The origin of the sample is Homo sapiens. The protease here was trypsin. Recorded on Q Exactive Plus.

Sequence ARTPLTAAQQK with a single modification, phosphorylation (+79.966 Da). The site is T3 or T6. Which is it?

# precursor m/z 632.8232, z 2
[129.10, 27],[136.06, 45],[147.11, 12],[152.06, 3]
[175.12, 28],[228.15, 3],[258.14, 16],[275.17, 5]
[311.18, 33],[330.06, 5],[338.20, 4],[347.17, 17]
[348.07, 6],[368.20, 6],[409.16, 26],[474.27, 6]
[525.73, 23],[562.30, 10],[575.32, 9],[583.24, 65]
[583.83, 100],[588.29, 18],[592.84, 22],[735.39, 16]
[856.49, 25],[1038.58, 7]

Localization to T3 is in line with b3 at 409.16 and y8 at 856.49; localization to T6 is not. The residue carrying it is T3: ART(ph)PLTAAQQK.

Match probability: 99%
Explained peaks:
147.11 y1
275.17 y2
474.27 y4
856.49 y8
228.15 b2
409.16 b3
129.10 y1-H2O
258.14 y2-NH3
311.18 b3-H3PO4
583.83 p-H3PO4(2+)